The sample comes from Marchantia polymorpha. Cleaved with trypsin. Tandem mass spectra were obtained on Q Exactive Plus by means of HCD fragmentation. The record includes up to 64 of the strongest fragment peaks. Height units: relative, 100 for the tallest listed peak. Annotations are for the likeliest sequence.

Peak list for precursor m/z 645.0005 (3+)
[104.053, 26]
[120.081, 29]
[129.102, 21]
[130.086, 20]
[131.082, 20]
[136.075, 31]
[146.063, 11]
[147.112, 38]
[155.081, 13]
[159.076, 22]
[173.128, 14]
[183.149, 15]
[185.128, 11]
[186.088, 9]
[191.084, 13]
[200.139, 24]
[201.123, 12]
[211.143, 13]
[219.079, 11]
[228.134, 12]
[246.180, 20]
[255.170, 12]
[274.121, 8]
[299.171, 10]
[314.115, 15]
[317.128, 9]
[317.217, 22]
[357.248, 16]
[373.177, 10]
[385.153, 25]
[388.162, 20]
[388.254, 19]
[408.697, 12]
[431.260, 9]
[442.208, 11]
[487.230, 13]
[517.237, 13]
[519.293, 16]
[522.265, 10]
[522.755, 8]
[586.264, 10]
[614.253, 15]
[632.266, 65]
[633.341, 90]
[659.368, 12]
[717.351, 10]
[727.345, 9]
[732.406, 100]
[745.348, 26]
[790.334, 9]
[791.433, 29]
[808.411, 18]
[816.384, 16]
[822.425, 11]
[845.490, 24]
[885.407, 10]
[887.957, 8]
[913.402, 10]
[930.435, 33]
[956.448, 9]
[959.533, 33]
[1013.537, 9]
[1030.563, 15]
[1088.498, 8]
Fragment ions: {"y1 +K": 147.112, "y2 +V": 246.180, "y3 +A": 317.217, "y4 +A": 388.254, "y5 +M": 519.293, "y6 +N": 633.341, "y7 +V": 732.406, "y8 +L": 845.490, "y9 +N": 959.533, "y10 +A": 1030.563, "y18++": 887.957, "b2 +GT": 159.076, "b9": 790.334, "b12 +LAN": 1088.498, "y1-H2O": 129.102, "y1-NH3": 130.086, "y10-NH3": 1013.537, "b5-H2O": 442.208, "b7-H2O": 586.264, "b10-H2O": 885.407, "b11-H2O": 956.448, "a2": 131.082, "a3": 228.134, "int PG": 155.081, "int LA": 185.128, "int AN": 186.088, "int MAA": 274.121, "int LAN": 299.171, "int NMA": 317.128, "int NMAA": 388.162, "int PGFSGA": 517.237, "imm. M": 104.053, "imm. F": 120.081}
Call: GTPGFSGADLANLVNMAAVK, 0.99
Chemical formula: C84H137N23O27S | Monoisotopic mass: 1931.9775 Da | Share of listed intensity explained: 57% | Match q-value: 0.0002 | Neutral mass: 1931.980 Da